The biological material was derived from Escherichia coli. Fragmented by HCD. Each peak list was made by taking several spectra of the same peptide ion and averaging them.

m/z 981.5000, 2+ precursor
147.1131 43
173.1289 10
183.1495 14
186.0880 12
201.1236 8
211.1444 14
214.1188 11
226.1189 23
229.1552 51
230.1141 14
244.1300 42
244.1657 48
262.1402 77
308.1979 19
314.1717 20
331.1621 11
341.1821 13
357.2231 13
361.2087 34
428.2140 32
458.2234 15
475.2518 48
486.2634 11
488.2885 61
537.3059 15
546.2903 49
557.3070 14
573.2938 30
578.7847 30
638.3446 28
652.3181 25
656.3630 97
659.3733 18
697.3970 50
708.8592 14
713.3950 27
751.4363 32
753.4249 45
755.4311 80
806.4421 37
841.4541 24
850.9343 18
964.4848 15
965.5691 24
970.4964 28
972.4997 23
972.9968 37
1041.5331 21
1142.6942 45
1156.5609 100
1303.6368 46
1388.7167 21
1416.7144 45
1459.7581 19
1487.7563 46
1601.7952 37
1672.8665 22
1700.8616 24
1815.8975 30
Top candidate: SIREAGVQEADFLANVDK
Estimated confidence: 0.99
Calculated monoisotopic mass: 1960.9854 Da; Bonds covered: 15 of 17; Organism: Escherichia coli
Peak annotations: 147.1131 y1; 173.1289 a2; 186.0880 internal AN; 201.1236 b2; 214.1188 internal NV; 244.1300 y2-H2O; 262.1402 y2; 357.2231 b3; 361.2087 y3; 428.2140 internal VQEA; 458.2234 y4-NH3; 475.2518 y4; 486.2634 b4; 546.2903 y5; 557.3070 b5; 578.7847 b11(2+); 652.3181 b12(2+); 659.3733 y6; 708.8592 b13(2+); 713.3950 b7; 806.4421 y7; 841.4541 b8; 850.9343 b16(2+); 970.4964 b9; 972.4997 precursor-H2O(2+); 972.9968 precursor-NH3(2+); 1041.5331 b10; 1156.5609 b11; 1303.6368 b12; 1388.7167 a13; 1416.7144 b13; 1459.7581 a14; 1487.7563 b14; 1601.7952 b15; 1672.8665 a16; 1700.8616 b16; 1815.8975 b17